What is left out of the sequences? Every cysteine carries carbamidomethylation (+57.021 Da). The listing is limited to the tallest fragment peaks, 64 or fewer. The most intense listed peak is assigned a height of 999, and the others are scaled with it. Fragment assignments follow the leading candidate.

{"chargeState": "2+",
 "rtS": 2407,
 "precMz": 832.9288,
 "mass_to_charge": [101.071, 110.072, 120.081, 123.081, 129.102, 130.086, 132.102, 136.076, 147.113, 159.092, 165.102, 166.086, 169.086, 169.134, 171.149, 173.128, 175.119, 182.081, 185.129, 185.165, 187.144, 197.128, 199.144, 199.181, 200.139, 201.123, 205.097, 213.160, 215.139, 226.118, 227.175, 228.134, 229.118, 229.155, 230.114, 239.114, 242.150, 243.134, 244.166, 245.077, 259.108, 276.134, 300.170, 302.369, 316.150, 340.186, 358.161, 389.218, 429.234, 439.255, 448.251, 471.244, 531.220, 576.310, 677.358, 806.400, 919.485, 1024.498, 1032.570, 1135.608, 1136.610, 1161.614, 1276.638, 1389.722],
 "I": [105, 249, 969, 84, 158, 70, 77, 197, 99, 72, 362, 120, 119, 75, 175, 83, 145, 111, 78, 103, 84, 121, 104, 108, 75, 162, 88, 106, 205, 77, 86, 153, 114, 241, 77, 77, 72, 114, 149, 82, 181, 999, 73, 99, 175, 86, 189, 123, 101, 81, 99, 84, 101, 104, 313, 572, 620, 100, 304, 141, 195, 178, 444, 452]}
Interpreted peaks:
| m/z | ion |
|---|---|
| 175.119 | y(1) +R |
| 448.251 | y(4) +SSV |
| 576.310 | y(5) +Q |
| 677.358 | y(6) +T |
| 806.400 | y(7) +E |
| 919.485 | y(8) +I |
| 1032.570 | y(9) +L |
| 1161.614 | y(10) +E |
| 1276.638 | y(11) +D |
| 1389.722 | y(12) +I |
| 276.134 | b(2) +FQ |
| 389.218 | b(3) +I |
| 259.108 | b(2)-17 |
| 199.181 | LI-28 internal |
| 201.123 | ID-28 internal |
| 215.139 | EL-28 internal |
| 227.175 | LI internal |
| 229.118 | ID internal |
| 230.114 | TQ internal |
| 242.150 | QI internal |
| 243.134 | EL internal |
| 245.077 | DE internal |
| 358.161 | IDE internal |
| 471.244 | IDEL internal |
| 101.071 | Q immonium |
| 120.081 | F immonium |
Candidates:
- FQIDELIETQSSVR - 99%
Chemical formula: C72H117N19O26 | Calculated monoisotopic mass: 1663.8417 Da | Precursor error: +0.8 ppm | Source protein: Lpg0081 family Dot/Icm T4SS effector (JBJ86_11830, A0AAN5T1D1) | Residues: 38-51 | Taxon: Legionella pneumophila | Residues whose order the peaks leave open: F1-Q2, S11-V13

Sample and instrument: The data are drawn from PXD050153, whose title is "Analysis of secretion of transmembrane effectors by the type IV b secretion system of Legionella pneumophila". The specimen is from Legionella pneumophila. The digestion used trypsin. The fragmentation method was HCD, and the measurements were made on Q Exactive.